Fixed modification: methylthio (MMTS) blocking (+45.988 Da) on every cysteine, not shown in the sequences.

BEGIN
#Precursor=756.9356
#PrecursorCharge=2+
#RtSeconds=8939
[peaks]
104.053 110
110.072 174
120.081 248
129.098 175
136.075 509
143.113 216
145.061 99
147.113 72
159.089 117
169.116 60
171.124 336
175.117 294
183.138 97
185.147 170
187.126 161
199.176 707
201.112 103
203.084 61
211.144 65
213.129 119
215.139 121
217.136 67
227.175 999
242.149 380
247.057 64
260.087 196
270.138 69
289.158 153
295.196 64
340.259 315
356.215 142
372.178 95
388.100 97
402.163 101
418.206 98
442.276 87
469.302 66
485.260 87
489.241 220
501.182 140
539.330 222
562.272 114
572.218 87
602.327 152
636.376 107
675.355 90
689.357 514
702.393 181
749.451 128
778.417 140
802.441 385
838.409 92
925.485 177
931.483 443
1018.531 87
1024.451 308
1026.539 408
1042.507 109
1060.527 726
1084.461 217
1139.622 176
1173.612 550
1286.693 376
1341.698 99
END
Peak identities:
175.117: y(1)
289.158: y(2)
418.206: y(3)
489.241: y(4)
602.327: y(5)
689.357: y(6)
802.441: y(7)
931.483: y(8)
1060.527: y(9)
1173.612: y(10)
1286.693: y(11)
227.175: b(2)
340.259: b(3)
1042.507: y(9)-H2O
356.215: int. LLE
372.178: int. LEE
469.302: int. LLLE
485.260: int. LLEE
Sequence: LLLLEELSLAENR, probability 0.99
Formula: C67H117N17O22; Calculated mass: 1511.8559 Da; Precursor mass error: +0.5 ppm; Explained intensity: 43%; Backbone bonds with an ion: 11 of 12; Species: Gallus gallus; Observed mass: 1511.857 Da; Order taken from the database: none

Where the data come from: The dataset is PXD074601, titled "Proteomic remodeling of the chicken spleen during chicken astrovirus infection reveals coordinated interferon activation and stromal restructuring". Source organism: Gallus gallus. Digestion enzyme: trypsin. Acquisition instrument: Q Exactive.